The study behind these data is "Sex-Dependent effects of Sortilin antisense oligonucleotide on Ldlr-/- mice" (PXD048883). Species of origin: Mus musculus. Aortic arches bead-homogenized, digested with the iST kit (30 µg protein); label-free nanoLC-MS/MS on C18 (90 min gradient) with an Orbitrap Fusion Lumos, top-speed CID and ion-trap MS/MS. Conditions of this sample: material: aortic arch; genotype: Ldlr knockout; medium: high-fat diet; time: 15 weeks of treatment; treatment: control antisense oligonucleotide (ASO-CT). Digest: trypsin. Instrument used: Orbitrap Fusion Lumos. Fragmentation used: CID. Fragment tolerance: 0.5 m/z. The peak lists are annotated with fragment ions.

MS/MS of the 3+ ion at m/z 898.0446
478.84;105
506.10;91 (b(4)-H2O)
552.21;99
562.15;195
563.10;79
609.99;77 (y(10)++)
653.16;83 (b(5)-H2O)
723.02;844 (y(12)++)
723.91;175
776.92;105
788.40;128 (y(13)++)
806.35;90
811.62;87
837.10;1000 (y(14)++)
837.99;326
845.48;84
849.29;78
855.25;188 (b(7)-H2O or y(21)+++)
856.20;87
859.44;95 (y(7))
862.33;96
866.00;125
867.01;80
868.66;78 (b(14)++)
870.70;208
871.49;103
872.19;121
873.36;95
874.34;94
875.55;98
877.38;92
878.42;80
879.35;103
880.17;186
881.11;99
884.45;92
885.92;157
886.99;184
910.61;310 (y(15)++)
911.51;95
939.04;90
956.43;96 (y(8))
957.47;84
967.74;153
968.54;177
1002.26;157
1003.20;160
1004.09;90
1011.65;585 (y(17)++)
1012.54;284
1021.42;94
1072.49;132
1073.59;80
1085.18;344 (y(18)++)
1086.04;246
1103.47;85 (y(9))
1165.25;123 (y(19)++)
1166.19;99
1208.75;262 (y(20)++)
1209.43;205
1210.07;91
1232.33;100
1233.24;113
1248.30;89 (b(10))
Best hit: EM[Oxidation]SC[Carbamidomethyl]FSDFPMPEDFPNFLHNSK (very high)
PTMs: oxidation on M2 and carbamidomethylation on C4 | Molecular formula: C119H166N28O38S3 | Monoisotopic mass: 2691.1080 Da | Mass error: +1.5 ppm | Bonds covered: 12 of 21 | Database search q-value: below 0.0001 | Protein: Dimethylaniline monooxygenase [N-oxide-forming] 2 (Fmo2, Q8K2I3) | Protein positions: 65-86 | Observed mass: 2691.112 Da